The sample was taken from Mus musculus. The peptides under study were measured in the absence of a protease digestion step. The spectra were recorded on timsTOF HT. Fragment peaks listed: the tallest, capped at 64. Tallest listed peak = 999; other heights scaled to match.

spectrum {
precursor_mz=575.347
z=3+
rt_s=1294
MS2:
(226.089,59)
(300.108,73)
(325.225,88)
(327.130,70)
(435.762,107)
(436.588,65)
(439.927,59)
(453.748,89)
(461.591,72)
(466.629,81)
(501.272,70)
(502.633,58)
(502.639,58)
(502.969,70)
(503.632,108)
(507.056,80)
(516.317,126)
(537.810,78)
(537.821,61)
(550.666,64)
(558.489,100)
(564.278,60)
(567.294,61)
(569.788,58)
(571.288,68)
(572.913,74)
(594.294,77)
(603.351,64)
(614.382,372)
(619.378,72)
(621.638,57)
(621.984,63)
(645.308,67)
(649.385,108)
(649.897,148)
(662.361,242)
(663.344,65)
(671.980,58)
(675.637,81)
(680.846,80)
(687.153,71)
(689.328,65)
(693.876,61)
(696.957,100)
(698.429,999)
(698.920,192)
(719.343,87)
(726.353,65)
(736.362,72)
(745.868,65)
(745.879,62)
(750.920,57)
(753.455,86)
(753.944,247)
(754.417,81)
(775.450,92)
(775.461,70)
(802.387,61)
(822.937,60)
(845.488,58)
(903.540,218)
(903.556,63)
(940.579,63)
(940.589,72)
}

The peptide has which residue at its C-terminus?
Leucine or isoleucine, L/I.

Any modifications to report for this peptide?
No.

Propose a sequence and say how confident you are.
SLQPAPVKKIPNRYL
Assignment confidence: 99%

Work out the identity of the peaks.
325.225 [PVK internal], 516.317 [y8(2+)], 614.382 [y10(2+)], 649.897 [y11(2+)], 662.361 [y5], 698.429 [y12(2+)], 753.944 [y13-NH3(2+)], 775.450 [y6], 903.540 [y7]

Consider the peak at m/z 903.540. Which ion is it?
m/z 903.540 is assigned as y7, that is, the last 7 residues (KIPNRYL), charge 1+.